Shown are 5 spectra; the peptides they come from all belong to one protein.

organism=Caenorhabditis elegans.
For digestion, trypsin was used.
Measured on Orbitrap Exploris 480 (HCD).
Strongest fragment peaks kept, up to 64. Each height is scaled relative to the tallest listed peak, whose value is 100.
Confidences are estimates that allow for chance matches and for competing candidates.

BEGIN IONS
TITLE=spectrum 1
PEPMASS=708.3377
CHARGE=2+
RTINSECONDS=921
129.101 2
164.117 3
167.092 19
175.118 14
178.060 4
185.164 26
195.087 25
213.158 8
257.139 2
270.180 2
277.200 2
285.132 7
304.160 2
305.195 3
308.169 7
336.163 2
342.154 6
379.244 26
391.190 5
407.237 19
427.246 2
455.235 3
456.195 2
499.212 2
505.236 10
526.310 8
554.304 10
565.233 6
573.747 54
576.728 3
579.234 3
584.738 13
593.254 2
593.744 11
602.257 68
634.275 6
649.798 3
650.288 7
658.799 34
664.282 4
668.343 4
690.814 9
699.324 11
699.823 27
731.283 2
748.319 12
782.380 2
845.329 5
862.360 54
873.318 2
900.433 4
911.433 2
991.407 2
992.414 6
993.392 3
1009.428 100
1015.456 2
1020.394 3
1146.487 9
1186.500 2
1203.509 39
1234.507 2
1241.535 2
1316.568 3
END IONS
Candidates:
#1 VLGHFNNENSER - 0.99
Fragment ions:
1009.428 y8
602.257 y10++
862.360 y7
573.747 y9++
1203.509 y10
658.799 y11++
699.823 precursor-NH3++
185.164 a2
379.244 a4
195.087 internal-GH
167.092 internal-GH-CO
407.237 b4
175.118 y1
748.319 y6
699.324 precursor-H2O++
593.744 y10-NH3++
505.236 y4
554.304 b5
1146.487 y9
526.310 a5
213.158 b2
285.132 internal-HF
308.169 internal-LGH
650.288 y11-NH3++
634.275 y5
342.154 internal-GHF
565.233 y9-NH3++
845.329 y7-NH3
391.190 y3
668.343 b6
455.235 internal-LGHF
649.798 y11-H2O++
270.180 b3
593.254 y10-H2O++
911.433 b8
257.139 internal-HF-CO
304.160 y2
456.195 internal-GHFN

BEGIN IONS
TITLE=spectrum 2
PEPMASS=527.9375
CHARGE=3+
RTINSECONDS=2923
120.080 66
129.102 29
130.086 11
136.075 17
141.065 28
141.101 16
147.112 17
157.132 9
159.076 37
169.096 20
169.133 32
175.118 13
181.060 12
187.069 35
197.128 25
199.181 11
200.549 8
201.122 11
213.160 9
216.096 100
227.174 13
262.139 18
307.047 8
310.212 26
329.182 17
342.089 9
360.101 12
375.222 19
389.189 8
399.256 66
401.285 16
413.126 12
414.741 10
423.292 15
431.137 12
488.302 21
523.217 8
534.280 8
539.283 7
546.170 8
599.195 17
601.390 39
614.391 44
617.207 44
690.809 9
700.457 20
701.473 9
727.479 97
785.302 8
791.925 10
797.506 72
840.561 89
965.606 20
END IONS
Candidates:
#1 GEEDDAPAPVLLLDK - 0.99
Fragment ions:
797.506 y7
399.256 y7++
617.207 b6
601.390 y5
159.076 a2
187.069 b2
129.102 y1-H2O
310.212 internal-PVL
488.302 y4
965.606 y9
700.457 y6
375.222 y3
262.139 y2
599.195 b6-H2O
147.112 y1
423.292 internal-PVLL
360.101 internal-EDD
413.126 b4-H2O
431.137 b4
130.086 y1-NH3
342.089 internal-EDD-H2O
546.170 b5
785.302 b8

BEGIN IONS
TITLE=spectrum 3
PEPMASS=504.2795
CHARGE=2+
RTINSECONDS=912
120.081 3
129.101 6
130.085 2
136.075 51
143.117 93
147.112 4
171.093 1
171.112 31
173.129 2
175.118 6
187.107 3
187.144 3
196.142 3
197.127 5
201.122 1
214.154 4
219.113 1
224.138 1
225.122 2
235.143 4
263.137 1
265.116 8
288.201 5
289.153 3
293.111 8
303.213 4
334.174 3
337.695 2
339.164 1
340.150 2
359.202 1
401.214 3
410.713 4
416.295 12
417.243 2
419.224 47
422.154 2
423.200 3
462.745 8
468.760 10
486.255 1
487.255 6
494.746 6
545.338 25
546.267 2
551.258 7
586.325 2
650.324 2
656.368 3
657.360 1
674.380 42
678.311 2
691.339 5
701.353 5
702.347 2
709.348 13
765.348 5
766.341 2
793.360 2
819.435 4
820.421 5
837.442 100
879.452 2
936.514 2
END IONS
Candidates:
#1 AVYEEIRK - 0.99
Fragment ions:
837.442 y6
143.117 a2
136.075 Imm-Y
419.224 y6++
674.380 y5
171.112 b2
545.338 y4
416.295 y3
468.760 y7++
265.116 internal-YE-CO
293.111 internal-YE
129.101 y1-H2O
820.421 y6-NH3
410.713 y6-NH3++
147.112 y1
303.213 y2
235.143 internal-VY-CO
819.435 y6-H2O
656.368 y5-H2O
334.174 b3
422.154 internal-YEE
337.695 y5++
130.085 y1-NH3
936.514 y7
263.137 internal-VY

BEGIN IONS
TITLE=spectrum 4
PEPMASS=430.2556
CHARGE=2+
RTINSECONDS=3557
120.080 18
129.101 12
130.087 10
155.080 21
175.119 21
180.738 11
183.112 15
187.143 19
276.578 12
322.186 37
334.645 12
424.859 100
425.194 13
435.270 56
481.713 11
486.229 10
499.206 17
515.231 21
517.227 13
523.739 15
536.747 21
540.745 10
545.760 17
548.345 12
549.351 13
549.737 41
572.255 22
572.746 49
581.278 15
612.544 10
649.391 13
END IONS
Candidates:
#1 [Gln->pyro-Glu]-QVTLLFR - 0.99
Fragment ions:
435.270 y3
322.186 y2
175.119 y1
120.080 Imm-F
183.112 a2
649.391 y5
548.345 y4

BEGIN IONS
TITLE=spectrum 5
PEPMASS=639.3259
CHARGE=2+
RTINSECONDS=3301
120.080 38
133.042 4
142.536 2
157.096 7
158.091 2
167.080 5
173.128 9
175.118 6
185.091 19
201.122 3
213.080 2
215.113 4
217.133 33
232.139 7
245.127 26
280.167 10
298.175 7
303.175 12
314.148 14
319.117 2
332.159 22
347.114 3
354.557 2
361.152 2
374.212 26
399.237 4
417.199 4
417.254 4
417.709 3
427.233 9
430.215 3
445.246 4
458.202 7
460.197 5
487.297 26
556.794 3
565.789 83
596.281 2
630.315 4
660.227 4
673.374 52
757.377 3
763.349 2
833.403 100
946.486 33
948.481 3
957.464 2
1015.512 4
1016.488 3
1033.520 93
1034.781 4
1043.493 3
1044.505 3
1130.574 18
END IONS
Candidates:
#1 FPSIC[Carbamidomethyl]WLAAGR - 0.99
Fragment ions:
833.403 y7
1033.520 y9
565.789 y10++
673.374 y6
120.080 Imm-F
946.486 y8
217.133 a2
245.127 b2
374.212 y4
487.297 y5
332.159 b3
185.091 internal-PS
1130.574 y10
314.148 b3-H2O
303.175 y3
173.128 internal-SI-CO
427.233 b4-H2O
298.175 internal-PSI
232.139 y2
458.202 internal-PSIC[Carbamidomethyl]
157.096 internal-PS-CO
175.118 y1
167.080 internal-PS-H2O
460.197 internal-IC[Carbamidomethyl]W
1015.512 y9-H2O
133.042 Imm-C(cam)
630.315 precursor-H2O++
445.246 b4
215.113 y2-NH3
347.114 internal-C[Carbamidomethyl]W
1016.488 y9-NH3
201.122 internal-SI
158.091 y1-NH3
957.464 b8-H2O
361.152 internal-SIC[Carbamidomethyl]

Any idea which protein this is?
Protein zwilch homolog (zwl-1, Q95XP9).

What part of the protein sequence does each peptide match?
GEEDDAPAPVLLLDK (19-33), FPSICWLAAGR (182-192), VLGHFNNENSER (205-216), AVYEEIRK (235-242), QVTLLFR (376-382).

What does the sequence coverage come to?
The sequence coverage is 53 of 630 residues, equal to 8%.